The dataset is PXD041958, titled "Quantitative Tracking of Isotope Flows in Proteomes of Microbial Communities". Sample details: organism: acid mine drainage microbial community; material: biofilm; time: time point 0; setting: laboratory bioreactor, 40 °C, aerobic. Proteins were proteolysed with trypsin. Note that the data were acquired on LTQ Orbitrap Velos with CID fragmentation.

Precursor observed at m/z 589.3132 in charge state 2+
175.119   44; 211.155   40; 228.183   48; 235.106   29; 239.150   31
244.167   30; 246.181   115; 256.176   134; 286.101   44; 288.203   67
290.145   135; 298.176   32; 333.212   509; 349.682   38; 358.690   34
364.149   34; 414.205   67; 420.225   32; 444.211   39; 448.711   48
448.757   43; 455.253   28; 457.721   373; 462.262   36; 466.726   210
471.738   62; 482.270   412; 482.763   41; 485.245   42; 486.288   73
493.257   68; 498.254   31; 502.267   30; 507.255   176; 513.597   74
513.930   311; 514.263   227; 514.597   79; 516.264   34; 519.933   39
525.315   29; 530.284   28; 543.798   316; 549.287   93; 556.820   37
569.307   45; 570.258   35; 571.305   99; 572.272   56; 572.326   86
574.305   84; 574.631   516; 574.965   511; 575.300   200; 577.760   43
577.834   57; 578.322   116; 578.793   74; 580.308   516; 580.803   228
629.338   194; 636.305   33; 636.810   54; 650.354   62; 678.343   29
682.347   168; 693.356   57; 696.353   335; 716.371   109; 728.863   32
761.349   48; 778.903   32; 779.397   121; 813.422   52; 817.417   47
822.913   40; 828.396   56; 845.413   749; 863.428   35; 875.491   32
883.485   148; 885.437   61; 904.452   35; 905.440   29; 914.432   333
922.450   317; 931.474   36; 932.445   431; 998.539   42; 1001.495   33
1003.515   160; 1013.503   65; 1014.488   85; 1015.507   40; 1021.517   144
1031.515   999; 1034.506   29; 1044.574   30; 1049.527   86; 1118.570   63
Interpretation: RVPEFSESVK
How sure: 99%
Runners-up: none close
Matched intensity: 57%
Fragment matches: a2 228.183; int. FS 235.106; b2-NH3 239.150; y2 246.181; b2 256.176; y3 333.212; b6-H2O^2+ 349.682; b6^2+ 358.690; int. EFS 364.149; b7-H2O^2+ 414.205; b8-H2O^2+ 457.721; b8^2+ 466.726; b4 482.270; b9-H2O^2+ 507.255; b9^2+ 516.264; y5 549.287; precursor-H2O^2+ 580.308; precursor-NH3^2+ 580.803; b5 629.338; y6-H2O 678.343; y6 696.353; b6 716.371; a7 817.417; b7 845.413; a8 904.452; b8-H2O 914.432; y8 922.450; b8 932.445; y9-H2O 1003.515; b9-H2O 1013.503; b9-NH3 1014.488; y9 1021.517; b9 1031.515